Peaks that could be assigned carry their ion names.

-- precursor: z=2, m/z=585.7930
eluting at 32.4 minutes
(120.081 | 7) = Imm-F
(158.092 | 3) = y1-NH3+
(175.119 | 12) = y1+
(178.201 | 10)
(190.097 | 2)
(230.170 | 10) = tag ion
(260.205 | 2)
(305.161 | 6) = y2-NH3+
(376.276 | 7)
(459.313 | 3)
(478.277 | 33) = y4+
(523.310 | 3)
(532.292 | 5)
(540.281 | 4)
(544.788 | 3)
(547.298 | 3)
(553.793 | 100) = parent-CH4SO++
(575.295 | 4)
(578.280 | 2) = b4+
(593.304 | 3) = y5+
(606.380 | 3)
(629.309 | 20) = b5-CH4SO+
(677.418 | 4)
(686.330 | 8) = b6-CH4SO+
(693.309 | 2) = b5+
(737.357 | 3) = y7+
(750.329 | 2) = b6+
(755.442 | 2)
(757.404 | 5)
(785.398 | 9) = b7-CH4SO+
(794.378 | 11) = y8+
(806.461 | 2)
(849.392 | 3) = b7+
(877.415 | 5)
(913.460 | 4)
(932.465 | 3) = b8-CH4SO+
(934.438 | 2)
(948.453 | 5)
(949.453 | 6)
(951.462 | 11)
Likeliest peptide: [+229.1629]-M[+15.9949]GGSN[+0.9840]GVFR
Est. probability: 99%
Mods: a TMT 6/10/11-plex tag on the N-terminus, oxidation on M1 and deamidation on N5
Formula: C46[13C]4H80N13[15N]O16S
Theoretical neutral mass: 1169.5702 Da
Matched intensity: 71%
Protein's organism: Mus musculus
Measured neutral mass: 1169.571 Da
Residues whose order the peaks leave open: G3-S4

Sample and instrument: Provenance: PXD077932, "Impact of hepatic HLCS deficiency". Species: Mus musculus. Conditions of this sample: run type: fraction series; material: liver; genotype: Hlcs floxed; time: 24 h fasted; tmt mix: eGFP-injected control and iCre-injected Hlcs liver knockout; fraction: 23. For digestion, trypsin was used. Fragmentation by HCD; spectra measured on Orbitrap Fusion Lumos.